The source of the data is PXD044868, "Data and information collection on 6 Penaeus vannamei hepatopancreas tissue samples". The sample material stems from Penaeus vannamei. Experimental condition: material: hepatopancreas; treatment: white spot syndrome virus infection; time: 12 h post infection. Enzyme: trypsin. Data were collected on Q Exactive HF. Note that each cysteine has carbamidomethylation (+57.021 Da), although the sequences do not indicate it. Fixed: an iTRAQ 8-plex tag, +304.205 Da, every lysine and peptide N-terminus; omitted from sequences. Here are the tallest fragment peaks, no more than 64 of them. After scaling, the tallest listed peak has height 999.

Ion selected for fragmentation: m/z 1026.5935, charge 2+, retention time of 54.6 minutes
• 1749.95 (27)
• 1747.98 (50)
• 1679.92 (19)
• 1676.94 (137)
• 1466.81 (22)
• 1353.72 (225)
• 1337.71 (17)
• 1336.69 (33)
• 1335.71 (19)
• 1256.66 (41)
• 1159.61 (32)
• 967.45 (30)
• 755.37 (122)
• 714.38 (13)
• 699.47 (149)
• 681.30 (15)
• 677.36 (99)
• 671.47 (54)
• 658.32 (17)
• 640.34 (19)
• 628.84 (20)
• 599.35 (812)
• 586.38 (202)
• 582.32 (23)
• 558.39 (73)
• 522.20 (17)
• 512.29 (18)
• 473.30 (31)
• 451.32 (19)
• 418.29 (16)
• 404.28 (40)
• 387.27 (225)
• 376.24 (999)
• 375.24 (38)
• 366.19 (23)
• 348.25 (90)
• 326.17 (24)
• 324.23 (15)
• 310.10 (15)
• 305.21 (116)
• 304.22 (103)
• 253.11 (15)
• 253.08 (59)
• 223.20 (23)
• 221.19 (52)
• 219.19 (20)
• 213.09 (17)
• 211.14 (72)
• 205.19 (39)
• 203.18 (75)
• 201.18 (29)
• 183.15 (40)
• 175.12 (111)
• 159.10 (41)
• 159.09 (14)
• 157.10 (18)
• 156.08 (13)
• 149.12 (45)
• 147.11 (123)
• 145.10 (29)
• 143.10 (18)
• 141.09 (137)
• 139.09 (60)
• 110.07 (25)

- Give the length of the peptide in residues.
  A total of 16 residues.

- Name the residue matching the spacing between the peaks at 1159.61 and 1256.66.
  That is a gap of 97.05, so it matches proline (P) (residue mass 97.05).

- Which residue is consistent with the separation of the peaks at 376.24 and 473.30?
  gap=97.06; residue=proline (P); residue mass=97.05

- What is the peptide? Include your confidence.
  APLLPPGFLQDPDLVR
Match confidence: confident, 99%
Runners-up: none close

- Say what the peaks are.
  m/z 175.12: y1
m/z 387.27: y3
m/z 599.35: y5
m/z 714.38: y6
m/z 1159.61: y10
m/z 1256.66: y11
m/z 628.84: y11^2
m/z 1353.72: y12
m/z 677.36: y12^2
m/z 1466.81: y13
m/z 1676.94: y15
m/z 376.24: b1
m/z 473.30: b2
m/z 586.38: b3
m/z 699.47: b4
m/z 582.32: y5-17
m/z 1335.71: y12-18
m/z 1336.69: y12-17
m/z 558.39: a3
m/z 183.15: internal PL-28
m/z 211.14: internal PL
m/z 213.09: internal DP
m/z 324.23: internal PLL
m/z 326.17: internal PDL
m/z 512.29: internal PPGFL
m/z 640.34: internal PPGFLQ
m/z 658.32: internal PGFLQD

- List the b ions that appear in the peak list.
  b1, b2, b3 and b4.

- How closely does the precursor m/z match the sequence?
  That is an error of +0.1 ppm, since the calculated m/z is 1026.5934.